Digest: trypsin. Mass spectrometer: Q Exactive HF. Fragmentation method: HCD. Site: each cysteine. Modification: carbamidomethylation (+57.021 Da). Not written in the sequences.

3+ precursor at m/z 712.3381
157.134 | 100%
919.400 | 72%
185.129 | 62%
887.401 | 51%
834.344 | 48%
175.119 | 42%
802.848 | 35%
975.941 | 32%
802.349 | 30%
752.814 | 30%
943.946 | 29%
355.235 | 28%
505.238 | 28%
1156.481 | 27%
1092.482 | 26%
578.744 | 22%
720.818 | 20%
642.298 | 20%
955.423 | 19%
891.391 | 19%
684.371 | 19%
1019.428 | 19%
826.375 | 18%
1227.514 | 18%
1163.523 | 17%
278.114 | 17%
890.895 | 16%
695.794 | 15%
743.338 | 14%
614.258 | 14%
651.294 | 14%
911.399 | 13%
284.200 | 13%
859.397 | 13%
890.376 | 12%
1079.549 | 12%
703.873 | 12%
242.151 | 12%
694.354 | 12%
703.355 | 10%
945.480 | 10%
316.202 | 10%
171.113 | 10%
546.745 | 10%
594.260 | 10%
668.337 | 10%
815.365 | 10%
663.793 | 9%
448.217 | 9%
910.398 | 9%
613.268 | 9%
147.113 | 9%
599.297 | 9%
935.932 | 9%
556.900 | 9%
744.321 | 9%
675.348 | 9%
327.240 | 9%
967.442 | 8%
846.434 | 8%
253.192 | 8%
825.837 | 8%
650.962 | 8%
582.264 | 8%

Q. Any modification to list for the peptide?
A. Modified: yes (oxidation on M12).

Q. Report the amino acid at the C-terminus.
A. R = arginine.

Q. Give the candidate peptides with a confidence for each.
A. AIIGLYNYAHEM[Oxidation]THGASDR (almost certain)

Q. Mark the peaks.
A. 157.134 a2, 919.400 y16++, 185.129 b2, 887.401 y16-CH4SO++, 834.344 y14++, 175.119 y1, 802.848 y14-CH4SO++ isotope, 975.941 y17++, 802.349 y14-CH4SO++, 752.814 y13++, 943.946 y17-CH4SO++, 355.235 b4, 505.238 y5, 1156.481 y10, 1092.482 y10-CH4SO, 578.744 y10++, 720.818 y13-CH4SO++, 642.298 y6, 955.423 y9-CH4SO, 891.391 y15++ isotope, 1019.428 y9, 1227.514 y11, 1163.523 y11-CH4SO, 278.114 int(YN), 890.895 y15++, 695.794 y12++, 743.338 y7, 614.258 y11++, 651.294 y17+++ isotope, 890.376 y8, 171.113 int(IG), 546.745 y10-CH4SO++, 663.793 y12-CH4SO++, 448.217 y4, 910.398 y16-H2O++, 613.268 y16+++, 327.240 a4, 967.442 y17-NH3++, 825.837 y14-NH3++, 650.962 y17+++, 582.264 y11-CH4SO++